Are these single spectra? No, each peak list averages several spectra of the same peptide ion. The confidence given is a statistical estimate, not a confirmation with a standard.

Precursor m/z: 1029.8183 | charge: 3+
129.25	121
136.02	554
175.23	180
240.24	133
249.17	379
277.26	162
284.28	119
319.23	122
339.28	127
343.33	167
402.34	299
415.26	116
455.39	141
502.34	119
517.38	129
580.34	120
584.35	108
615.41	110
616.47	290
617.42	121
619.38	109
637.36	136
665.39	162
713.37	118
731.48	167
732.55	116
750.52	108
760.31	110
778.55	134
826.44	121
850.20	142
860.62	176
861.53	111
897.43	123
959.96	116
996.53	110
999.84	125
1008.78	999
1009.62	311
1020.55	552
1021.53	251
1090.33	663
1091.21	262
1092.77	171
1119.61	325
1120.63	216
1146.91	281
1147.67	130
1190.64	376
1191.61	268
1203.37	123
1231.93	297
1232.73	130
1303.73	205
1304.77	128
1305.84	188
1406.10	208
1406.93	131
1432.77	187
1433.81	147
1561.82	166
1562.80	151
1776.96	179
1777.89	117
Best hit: LYSN[Deamidated]FGLLYPYGHEELAVC[Carbamidomethyl]EDVDQVR
Probability: 0.99
Could also be: nothing close
Explained intensity: 69%
Matched peaks: 175.23 y1; 402.34 y3; 517.38 y4; 616.47 y5; 731.48 y6; 860.62 y7; 1020.55 y8; 1119.61 y9; 1190.64 y10; 1303.73 y11; 1432.77 y12; 1561.82 y13; 850.20 y14^2+; 959.96 y16^2+; 1008.78 y17^2+; 1090.33 y18^2+; 1146.91 y19^2+; 1203.37 y20^2+; 1231.93 y21^2+; 1406.10 y24^2+; 277.26 b2; 240.24 b4^2+; 455.39 b8^2+; 713.37 y6-H2O; 665.39 b6-H2O; 778.55 b7-H2O; 249.17 a2; 136.02 imm(Y); 617.42 y5 isotope; 861.53 y7 isotope; 1021.53 y8 isotope; 1120.63 y9 isotope; 1191.61 y10 isotope; 1433.81 y12 isotope; 1562.80 y13 isotope

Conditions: The sample derives from Zea mays. Fragment ions were generated by HCD. Fragments were measured at unit resolution, so match them within 0.5 m/z.